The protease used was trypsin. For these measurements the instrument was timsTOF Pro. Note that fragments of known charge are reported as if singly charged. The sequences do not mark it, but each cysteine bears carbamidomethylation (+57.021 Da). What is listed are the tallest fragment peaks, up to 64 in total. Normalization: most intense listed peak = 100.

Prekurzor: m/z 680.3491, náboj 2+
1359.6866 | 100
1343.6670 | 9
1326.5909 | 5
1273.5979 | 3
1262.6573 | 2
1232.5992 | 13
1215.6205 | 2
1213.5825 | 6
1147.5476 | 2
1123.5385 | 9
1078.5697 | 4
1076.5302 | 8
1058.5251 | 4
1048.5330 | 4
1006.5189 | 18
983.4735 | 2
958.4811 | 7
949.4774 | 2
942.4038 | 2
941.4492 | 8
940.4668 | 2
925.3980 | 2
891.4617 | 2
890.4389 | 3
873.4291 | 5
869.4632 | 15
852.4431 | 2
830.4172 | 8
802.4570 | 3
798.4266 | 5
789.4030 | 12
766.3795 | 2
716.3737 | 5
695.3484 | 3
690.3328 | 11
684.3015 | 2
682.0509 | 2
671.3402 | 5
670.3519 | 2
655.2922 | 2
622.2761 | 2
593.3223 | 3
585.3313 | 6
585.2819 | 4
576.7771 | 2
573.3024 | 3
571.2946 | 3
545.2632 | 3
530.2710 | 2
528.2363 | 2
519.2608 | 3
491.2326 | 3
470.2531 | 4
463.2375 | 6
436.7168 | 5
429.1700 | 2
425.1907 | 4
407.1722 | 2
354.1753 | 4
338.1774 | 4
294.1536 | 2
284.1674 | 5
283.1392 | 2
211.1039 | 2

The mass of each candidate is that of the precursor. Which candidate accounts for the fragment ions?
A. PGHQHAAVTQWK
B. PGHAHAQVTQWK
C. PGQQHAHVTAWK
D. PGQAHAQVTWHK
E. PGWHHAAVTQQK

D fits best.

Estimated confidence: 99%
Marked peaks: b3 (283.14) | y2 (284.17) | b4 (354.18) | int TWH (425.19) | b9-H2O 2+ (436.72) | a5 (463.24) | y3 (470.25) | b5 (491.23) | y9-H2O 2+ (530.27) | y4 (571.29) | p-H2O 2+ (671.34) | b7 (690.33) | b8 (789.40) | y6 (798.43) | y7-NH3 (852.44) | y7 (869.46) | b9-NH3 (873.43) | b9 (890.44) | y8 (1006.52) | a10 (1048.53) | b10-H2O (1058.53) | b10 (1076.53) | b11 (1213.58) | y11 (1262.66) | p (1359.69)